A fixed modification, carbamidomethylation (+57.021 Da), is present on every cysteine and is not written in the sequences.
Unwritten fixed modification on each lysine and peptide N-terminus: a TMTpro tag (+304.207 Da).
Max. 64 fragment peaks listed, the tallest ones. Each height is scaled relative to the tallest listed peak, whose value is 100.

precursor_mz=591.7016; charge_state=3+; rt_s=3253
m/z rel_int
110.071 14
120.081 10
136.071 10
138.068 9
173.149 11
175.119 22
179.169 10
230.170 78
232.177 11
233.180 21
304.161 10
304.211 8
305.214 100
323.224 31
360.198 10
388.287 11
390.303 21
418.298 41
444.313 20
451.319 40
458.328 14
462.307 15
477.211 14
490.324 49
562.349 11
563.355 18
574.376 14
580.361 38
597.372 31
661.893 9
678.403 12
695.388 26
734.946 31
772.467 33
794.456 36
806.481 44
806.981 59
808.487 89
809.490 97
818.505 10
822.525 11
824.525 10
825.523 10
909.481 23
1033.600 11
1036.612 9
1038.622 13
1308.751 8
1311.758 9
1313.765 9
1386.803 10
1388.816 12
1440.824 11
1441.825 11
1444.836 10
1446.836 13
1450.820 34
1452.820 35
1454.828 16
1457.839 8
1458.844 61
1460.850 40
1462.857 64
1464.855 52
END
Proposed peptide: LKEDVEK
Confidence: likely
Labelled peaks: whole tag (305.21), a1 (390.30), b1 (418.30), y1 (451.32), b3^2 (490.32), y2-H2O (562.35), y2 (580.36), b5^2 (597.37), b6^2 (661.89), y6^2 (678.40), y4 (794.46)

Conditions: Organism(s): Homo sapiens. Proteins were digested with trypsin. Fragmentation was carried out by HCD, with Orbitrap Exploris 480 as the instrument.